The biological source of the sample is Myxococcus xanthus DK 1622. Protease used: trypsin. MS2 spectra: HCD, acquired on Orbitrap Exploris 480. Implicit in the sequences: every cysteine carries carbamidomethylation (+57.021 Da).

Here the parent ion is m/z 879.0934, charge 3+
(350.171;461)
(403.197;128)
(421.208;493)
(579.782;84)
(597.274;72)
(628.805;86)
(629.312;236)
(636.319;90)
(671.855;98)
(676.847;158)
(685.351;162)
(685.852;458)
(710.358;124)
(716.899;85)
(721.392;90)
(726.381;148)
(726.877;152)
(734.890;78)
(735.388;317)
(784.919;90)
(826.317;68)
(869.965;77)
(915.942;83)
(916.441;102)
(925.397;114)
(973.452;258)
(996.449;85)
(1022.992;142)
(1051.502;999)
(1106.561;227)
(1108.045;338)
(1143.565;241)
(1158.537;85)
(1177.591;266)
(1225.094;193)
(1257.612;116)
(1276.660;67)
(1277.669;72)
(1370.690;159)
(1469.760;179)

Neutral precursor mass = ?
Result 2634.258 Da; calc: (m/z − 1.00728) × 3.

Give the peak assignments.
b3 (350.17), b4-H2O (403.20), b4 (421.21), y5 (597.27), y6 (710.36), y17^2 (915.94), y17^2+i (916.44), y18^2 (973.45), y19^2 (1022.99), y20^2 (1051.50), y10 (1106.56), y21^2 (1108.05), y22^2 (1143.57), y11 (1177.59), y23^2 (1225.09), y12 (1276.66), y12+i (1277.67)

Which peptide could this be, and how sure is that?
1) SVYAIGVDSDQSHVAPDAILTSMMK	99%

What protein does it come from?
Lipoprotein, BMP family (MXAN_5711, Q1D0H4), residues 292 to 316.

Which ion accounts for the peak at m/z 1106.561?
The identity of the m/z 1106.561 peak is y10: the last 10 residues (PDAILTSMMK), charge 1+.